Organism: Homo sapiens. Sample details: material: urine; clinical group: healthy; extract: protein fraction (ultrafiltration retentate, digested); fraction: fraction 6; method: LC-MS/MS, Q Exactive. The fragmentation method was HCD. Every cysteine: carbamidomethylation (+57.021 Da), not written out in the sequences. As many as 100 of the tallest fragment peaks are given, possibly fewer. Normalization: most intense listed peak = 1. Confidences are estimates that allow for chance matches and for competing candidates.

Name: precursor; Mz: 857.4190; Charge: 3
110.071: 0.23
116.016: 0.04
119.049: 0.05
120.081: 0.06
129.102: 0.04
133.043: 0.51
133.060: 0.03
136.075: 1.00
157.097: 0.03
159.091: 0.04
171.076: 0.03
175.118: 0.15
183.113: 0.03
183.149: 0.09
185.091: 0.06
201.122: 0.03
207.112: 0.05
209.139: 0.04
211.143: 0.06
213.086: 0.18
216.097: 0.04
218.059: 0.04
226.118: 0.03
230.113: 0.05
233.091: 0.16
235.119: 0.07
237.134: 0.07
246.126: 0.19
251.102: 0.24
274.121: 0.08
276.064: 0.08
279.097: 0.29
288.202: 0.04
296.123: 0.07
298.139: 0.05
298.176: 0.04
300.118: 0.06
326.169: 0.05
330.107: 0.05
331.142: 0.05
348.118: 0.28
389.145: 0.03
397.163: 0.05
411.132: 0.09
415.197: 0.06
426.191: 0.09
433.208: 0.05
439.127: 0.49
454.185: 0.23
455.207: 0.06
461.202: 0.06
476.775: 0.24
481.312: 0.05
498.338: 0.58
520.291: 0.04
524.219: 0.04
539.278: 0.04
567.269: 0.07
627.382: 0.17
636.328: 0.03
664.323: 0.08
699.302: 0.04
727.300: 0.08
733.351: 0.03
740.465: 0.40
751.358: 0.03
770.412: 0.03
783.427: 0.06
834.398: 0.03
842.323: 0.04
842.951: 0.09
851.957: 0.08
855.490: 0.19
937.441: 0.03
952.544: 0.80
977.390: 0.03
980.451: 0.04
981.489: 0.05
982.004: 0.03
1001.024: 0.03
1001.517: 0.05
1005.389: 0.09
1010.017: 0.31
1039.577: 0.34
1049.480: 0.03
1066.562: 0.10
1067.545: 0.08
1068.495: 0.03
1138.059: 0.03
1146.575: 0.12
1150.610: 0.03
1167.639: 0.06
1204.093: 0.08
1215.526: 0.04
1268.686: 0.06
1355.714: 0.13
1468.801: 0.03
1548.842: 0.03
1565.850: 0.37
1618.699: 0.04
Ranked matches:
* YDCLGCVHPISTQSPDLEPILR: 99%
PTMs: only the fixed ones
Chemical formula: C111H176N30O36S2
Explained intensity: 80%
Source protein: Kininogen-1 (KNG1, P01042)
Protein's organism: Homo sapiens
Measured neutral mass: 2569.235 Da
Peak assignments:
  136.075 imm Y
  952.544 y8
  498.338 y4
  133.043 imm C(cam)
  439.127 b3
  740.465 y6
  1565.850 y14
  1039.577 y9
  1010.017 y18 2+
  279.097 b2
  251.102 a2
  476.775 y8 2+
  454.185 int. GCVH
  110.071 imm H
  246.126 int. CL-CO
  855.490 y7
  213.086 int. PD
  627.382 y5
  175.118 y1
  1355.714 y12
  1146.575 y20 2+
  1066.562 y19 2+
  183.149 int. PI-CO
  842.951 y15-H2O 2+
  1005.389 b8
  411.132 a3
  851.957 y15 2+
  276.064 int. DC
  1204.093 y21 2+
  274.121 int. CL
  237.134 int. VH
  235.119 int. HP
  1268.686 y11
  211.143 int. PI
  783.427 y14 2+
  300.118 int. SPD
  1167.639 y10
  185.091 int. SP
  326.169 int. PDL
  230.113 int. TQ
  331.142 int. CLG
  397.163 int. CVH
  481.312 y4-NH3
  218.059 int. GC
  288.202 y2
  520.291 y9 2+
  1215.526 b10
  216.097 int. QS
  209.139 int. VH-CO
  298.176 int. PIS
  1618.699 b14
  977.390 a8
  1468.801 y13
  389.145 int. DCL
  1150.610 y10-NH3
  1138.059 y20-NH3 2+
  201.122 int. IS
  183.113 int. IS-H2O
  157.097 int. SP-CO